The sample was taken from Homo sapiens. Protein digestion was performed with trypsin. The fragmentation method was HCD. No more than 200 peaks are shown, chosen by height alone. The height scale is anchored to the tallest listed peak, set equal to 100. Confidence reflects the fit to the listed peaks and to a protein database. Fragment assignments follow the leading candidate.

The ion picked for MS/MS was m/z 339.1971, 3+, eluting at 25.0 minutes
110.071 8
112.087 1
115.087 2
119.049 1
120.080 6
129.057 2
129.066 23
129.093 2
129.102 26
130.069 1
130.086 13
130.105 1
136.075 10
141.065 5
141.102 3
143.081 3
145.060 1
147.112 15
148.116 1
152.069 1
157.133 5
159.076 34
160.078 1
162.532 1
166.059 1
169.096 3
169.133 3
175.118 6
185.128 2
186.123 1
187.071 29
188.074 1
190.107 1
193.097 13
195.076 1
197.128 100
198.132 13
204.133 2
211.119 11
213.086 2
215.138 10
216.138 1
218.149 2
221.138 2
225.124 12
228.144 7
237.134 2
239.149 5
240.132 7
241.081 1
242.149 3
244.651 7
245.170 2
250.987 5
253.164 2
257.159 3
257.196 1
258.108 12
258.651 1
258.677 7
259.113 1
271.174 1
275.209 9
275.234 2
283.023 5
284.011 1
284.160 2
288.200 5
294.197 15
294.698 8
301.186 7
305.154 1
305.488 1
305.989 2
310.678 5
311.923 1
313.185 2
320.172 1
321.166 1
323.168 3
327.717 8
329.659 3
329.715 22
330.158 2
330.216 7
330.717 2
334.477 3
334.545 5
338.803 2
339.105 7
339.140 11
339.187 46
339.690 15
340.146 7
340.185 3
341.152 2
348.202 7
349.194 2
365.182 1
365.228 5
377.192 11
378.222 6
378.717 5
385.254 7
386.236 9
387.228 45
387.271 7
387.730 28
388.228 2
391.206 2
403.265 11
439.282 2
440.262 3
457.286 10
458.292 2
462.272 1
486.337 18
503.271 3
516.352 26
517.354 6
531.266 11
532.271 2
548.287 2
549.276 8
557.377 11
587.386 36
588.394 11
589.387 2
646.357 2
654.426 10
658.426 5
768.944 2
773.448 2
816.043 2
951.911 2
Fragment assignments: 147.11 y1 +K; 275.21 y2 +K; 403.27 y3 +Q; 516.35 y4 +L; 258.68 y4²⁺; 587.39 y5 +A; 294.20 y5²⁺; 658.43 y6 +A; 329.72 y6²⁺; 773.45 y7 +D; 387.23 y7²⁺; 129.10 y1-H2O; 130.09 y1-NH3; 257.20 y2-H2O; 385.25 y3-H2O; 386.24 y3-NH3; 378.22 y7-H2O²⁺; 378.72 y7-NH3²⁺; 225.12 b2-H2O; 215.14 a2; 258.11 DAA internal; 313.19 ALQ internal; 130.11 y1-H2O M+1; 148.12 y1 M+1; 259.11 DAA internal M+1; 294.70 y5²⁺ M+1; 330.22 y6²⁺ M+1; 330.72 y6²⁺ M+2; 387.73 y7²⁺ M+1; 388.23 y7²⁺ M+2; 517.35 y4 M+1; 588.39 y5 M+1
Interpretation: EIDAALQKK [99%]
PTMs: none
Formula: C44H78N12O15
Mass error: -1.5 ppm
Cleavages seen: 7 of 8
From protein: Nexilin (NEXN, Q0ZGT2)
Residues: 546-554
Protein's organism: Homo sapiens
Precursor neutral mass: 1014.569 Da